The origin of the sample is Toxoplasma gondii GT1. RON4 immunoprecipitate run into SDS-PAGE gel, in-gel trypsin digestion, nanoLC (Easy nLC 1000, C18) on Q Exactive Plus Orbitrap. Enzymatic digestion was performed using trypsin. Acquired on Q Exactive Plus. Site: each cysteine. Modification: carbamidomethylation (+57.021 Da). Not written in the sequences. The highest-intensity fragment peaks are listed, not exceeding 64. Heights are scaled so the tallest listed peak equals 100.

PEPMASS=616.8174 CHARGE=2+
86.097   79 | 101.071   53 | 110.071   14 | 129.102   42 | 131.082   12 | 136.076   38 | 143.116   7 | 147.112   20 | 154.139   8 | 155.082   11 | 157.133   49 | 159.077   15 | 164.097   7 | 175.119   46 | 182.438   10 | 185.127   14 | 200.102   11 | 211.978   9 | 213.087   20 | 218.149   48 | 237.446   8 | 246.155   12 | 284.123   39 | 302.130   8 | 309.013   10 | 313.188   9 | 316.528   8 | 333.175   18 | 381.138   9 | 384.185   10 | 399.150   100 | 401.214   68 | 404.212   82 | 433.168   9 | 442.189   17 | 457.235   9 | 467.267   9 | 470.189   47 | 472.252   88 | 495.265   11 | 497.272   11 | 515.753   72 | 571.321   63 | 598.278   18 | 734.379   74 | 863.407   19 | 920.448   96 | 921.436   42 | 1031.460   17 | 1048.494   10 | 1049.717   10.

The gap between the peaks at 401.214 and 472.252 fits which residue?
The two peaks differ by 71.038; this matches alanine (A), residue mass 71.037.

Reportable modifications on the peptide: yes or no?
No, there is none to report.

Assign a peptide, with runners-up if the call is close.
- LAQGEYVAPER, secure, 99%

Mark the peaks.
{"86.097": "immonium L/I", "101.071": "immonium Q", "136.076": "immonium Y", "157.133": "a2", "175.119": "y1", "185.127": "b2", "200.102": "internal AQ", "313.188": "b3", "384.185": "y3-17", "401.214": "y3", "472.252": "y4", "515.753": "y9-18^2", "571.321": "y5", "734.379": "y6", "920.448": "y8"}

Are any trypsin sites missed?
Zero missed sites.

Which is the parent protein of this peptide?
AMP-binding enzyme domain-containing protein (TGGT1_247760, S7WH93), residues 651 to 661.

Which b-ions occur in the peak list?
b2 and b3.